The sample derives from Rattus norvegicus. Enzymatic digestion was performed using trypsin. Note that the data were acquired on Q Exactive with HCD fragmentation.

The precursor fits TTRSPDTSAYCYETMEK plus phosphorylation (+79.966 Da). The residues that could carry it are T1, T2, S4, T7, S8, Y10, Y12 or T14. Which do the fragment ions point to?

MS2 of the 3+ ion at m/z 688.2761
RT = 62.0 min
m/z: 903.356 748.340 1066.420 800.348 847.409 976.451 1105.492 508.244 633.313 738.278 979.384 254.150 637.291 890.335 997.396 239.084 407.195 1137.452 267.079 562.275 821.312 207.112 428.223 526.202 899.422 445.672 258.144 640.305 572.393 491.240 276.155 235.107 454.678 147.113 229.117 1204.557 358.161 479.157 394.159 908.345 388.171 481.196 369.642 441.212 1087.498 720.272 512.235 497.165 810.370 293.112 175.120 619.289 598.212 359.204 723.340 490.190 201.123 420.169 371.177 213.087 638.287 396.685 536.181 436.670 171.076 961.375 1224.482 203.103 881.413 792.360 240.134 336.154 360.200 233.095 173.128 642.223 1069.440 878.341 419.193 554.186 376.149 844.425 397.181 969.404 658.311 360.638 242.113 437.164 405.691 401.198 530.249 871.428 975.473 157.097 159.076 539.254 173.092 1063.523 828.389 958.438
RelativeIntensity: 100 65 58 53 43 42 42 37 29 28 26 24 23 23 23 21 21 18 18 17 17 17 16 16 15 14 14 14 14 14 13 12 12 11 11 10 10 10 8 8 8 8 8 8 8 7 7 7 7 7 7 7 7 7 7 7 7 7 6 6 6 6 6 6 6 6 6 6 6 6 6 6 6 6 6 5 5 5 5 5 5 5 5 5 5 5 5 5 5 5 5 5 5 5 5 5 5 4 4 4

Take b2 at 203.103 and b3 at 359.204: this evidence fits S4 and not T2. Compatible with b2 at 203.103 and b3 at 359.204: S4. Not compatible: T1. With the modification on S4 there is a fit to b6^2+ at 369.642, b4 at 526.202 and b6 at 738.278; with it on T7 there is not. With the modification at S4, the peptide reads TTRS[Phospho]PDTSAYCYETMEK.

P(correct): 98%
Assigned peaks:
y1	147.113
int SA	159.076
b2	203.103
int AY-CO	207.112
int PD	213.087
int TM	233.095
int AY	235.107
int YC-CO	239.084
y2-H2O	258.144
int YC	267.079
y2	276.155
int YE	293.112
b3	359.204
b6-H2O^2+	360.638
b6^2+	369.642
b7-H3PO4^2+	371.177
int YET-H2O	376.149
int YET	394.159
y3	407.195
b7^2+	420.169
b4-H3PO4	428.223
b8-H2O^2+	454.678
y4	508.244
b4	526.202
y5	637.291
b6-H3PO4	640.305
b6-H2O	720.272
b6	738.278
y6	800.348
b7-H2O	821.312
b8-H3PO4	828.389
b9-H3PO4	899.422
y7	903.356
b8-H2O	908.345
a9	969.404
b9-H2O	979.384
b9	997.396
y8	1066.420
y9	1137.452
y10	1224.482